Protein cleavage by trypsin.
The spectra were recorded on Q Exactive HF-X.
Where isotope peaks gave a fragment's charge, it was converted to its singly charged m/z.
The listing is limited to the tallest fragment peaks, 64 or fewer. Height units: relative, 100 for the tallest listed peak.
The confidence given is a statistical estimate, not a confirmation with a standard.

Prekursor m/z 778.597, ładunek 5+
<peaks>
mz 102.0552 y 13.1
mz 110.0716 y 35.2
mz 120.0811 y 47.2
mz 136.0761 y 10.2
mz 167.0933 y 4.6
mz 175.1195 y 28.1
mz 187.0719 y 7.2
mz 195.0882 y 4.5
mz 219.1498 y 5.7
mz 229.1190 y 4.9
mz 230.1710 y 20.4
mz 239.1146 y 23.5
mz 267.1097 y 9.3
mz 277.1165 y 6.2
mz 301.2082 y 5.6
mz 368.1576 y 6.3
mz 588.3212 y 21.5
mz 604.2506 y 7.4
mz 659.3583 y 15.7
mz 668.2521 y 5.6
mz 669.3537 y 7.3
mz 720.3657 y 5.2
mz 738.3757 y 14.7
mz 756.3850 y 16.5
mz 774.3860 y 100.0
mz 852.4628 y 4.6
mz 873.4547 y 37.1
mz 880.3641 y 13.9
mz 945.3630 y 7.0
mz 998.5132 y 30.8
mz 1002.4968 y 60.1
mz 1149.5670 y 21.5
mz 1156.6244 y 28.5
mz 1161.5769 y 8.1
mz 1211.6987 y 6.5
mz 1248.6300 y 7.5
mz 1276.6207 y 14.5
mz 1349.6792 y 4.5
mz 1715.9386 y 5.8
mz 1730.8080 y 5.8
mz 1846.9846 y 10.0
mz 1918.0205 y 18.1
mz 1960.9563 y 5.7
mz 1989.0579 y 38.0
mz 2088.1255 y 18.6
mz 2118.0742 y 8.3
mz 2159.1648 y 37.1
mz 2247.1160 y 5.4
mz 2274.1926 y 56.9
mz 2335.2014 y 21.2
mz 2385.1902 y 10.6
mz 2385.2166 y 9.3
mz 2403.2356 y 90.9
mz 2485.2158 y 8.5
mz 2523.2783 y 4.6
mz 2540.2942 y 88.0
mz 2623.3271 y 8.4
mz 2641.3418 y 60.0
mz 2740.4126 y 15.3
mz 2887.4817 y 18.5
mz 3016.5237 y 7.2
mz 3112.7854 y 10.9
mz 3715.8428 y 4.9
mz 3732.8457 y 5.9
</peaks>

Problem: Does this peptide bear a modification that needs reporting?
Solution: Yes: a TMT 6/10/11-plex tag on the N-terminus, a TMT 6/10/11-plex tag on K21 and a TMT 6/10/11-plex tag on K23.

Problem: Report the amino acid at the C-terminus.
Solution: R = arginine.

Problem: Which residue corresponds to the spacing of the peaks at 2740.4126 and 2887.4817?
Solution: Observed difference: 147.0691. Matching residue: phenylalanine (F). Residue mass: 147.0684.

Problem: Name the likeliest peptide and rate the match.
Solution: [+229.1629]-ATGEADVEFVTHEDAVAAMSK[+229.1629]DK[+229.1629]NNMQHR
How sure: very high, 99%
Lower-ranked matches: none in contention

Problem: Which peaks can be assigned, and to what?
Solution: b6 at 774.3860; y17 at 2403.2356; y18 at 2540.2942; b8 at 1002.4968; y19 at 2641.3418; y16 at 2274.1926; immonium F at 120.0811; y13 at 1989.0579; b7 at 873.4547; y15 at 2159.1648; immonium H at 110.0716; y7 at 1156.6244; y1 at 175.1195; int(TH) at 239.1146; b4 at 588.3212; b9 at 1149.5670; intact tag at 230.1710; y14 at 2088.1255; y21 at 2887.4817; y12 at 1918.0205; b5 at 659.3583; y20 at 2740.4126; immonium E at 102.0552; y11 at 1846.9846; int(HE) at 267.1097; y17-H2O at 2385.2166; y19-H2O at 2623.3271; b10 at 1248.6300; y22 at 3016.5237; int(GE) at 187.0719; int(THE) at 368.1576; b14 at 1730.8080; y10 at 1715.9386; b1 at 301.2082; int(VE) at 229.1190; y18-NH3 at 2523.2783; b11 at 1349.6792

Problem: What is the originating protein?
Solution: Heterogeneous nuclear ribonucleoprotein H3 (HNRNPH3, P31942), residues 233 to 261.

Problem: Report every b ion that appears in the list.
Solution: b1, b4, b5, b6, b7, b8, b9, b10, b11 and b14.

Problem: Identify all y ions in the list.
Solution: y1, y7, y10, y11, y12, y13, y14, y15, y16, y17, y18, y19, y20, y21 and y22.

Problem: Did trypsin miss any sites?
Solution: 2 (after K21 and K23).